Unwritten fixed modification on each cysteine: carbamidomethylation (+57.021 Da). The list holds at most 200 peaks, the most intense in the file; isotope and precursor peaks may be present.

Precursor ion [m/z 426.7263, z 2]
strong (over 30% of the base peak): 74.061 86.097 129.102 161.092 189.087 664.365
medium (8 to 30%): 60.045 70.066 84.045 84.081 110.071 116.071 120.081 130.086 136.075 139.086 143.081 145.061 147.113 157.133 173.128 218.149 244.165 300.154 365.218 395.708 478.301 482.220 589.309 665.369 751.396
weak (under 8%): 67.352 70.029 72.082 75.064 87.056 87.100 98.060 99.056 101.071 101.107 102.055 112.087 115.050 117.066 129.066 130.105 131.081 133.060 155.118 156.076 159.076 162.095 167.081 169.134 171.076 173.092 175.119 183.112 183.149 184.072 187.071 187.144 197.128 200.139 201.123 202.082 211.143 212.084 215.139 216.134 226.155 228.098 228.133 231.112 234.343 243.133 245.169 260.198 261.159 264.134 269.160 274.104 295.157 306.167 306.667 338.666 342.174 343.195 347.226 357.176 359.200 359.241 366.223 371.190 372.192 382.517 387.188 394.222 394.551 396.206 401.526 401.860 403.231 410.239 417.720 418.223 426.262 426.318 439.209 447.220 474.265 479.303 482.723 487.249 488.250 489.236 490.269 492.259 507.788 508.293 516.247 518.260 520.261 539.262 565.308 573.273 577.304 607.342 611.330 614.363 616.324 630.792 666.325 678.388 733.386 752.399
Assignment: TSGELFAK
Conf.: confident
Alternative assignments: none
Mods: none
Molecular formula: C38H61N9O13
Error: -1.0 ppm
Explained intensity: 63%
Source protein: NECAP PHear domain-containing protein (NEZAVI_LOCUS7138, A0A9P0H8B3)
Location: 61-68
Order taken from the database: none
Interpreted peaks: 60.045 [imm. S], 74.061 [a1], 75.064 [a1 13C], 84.045 [imm. E-H2O], 84.081 [imm. K-NH3], 86.097 [imm. L/I], 87.100 [imm. L/I 13C], 101.107 [imm. K], 102.055 [imm. E], 117.066 [int SG-CO], 120.081 [imm. F], 129.102 [y1-H2O], 130.086 [y1-NH3], 130.105 [y1-H2O 13C], 145.061 [int SG], 147.113 [y1], 159.076 [int GE-CO], 161.092 [a2], 162.095 [a2 13C], 171.076 [b2-H2O], 187.071 [int GE], 189.087 [b2], 200.139 [y2-H2O], 201.123 [y2-NH3], 215.139 [int EL-CO], 218.149 [y2], 228.098 [b3-H2O], 243.133 [int EL], 261.159 [int LF], 274.104 [int SGE], 300.154 [int GEL], 365.218 [y3], 366.223 [y3 13C], 387.188 [int SGEL], 417.720 [parent-H2O²⁺], 418.223 [parent-H2O²⁺ 13C], 447.220 [int GELF], 478.301 [y4], 479.303 [y4 13C], 607.342 [y5], 664.365 [y6], 665.369 [y6 13C], 733.386 [y7-H2O], 751.396 [y7], 752.399 [y7 13C]

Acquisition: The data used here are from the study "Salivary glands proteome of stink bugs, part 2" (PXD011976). Sample source (organism): Nezara viridula. Sample details: material: salivary glands; sex and stage: mature female; extract: soluble protein extract, trypsin digest. Protein cleavage by trypsin. The mass spectrometer was Q Exactive Plus.